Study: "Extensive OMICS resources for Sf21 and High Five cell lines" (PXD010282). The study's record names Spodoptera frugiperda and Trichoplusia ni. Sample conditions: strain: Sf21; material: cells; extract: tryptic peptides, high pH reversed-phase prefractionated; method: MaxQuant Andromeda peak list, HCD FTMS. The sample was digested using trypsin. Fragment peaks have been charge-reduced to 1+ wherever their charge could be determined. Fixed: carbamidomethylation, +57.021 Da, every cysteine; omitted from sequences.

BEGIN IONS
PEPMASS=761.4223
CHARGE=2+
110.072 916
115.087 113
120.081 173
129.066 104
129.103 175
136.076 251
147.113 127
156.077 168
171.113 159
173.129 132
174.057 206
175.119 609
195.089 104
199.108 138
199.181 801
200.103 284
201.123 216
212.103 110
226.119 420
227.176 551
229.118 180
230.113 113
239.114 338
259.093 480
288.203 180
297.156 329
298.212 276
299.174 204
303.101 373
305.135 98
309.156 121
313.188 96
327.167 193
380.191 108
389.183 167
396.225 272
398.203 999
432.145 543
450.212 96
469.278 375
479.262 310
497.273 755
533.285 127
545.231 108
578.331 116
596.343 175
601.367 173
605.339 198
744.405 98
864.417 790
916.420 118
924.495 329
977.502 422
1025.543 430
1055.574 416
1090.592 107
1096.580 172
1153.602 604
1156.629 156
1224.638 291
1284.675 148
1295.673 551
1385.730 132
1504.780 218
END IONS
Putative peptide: LIAAGATYPYQVVR (weak, 50%) or LLAAGATYPYQVVR (weak, 50%)
These differ only by I and L, which have the same mass.
Precursor neutral mass: 1520.830 Da
Assigned peaks for the leading candidate:
136.076: imm Y
175.119: y1
199.181: a2
200.103: int(AAG)
212.103: int(GAT-H2O)
227.176: b2
230.113: int(GAT)
298.212: b3
313.188: int(IAAG)
389.183: int(PYQ)
744.405: y6-NH3
924.495: y7
1025.543: y8
1096.580: y9
1153.602: y10
1224.638: y11
1295.673: y12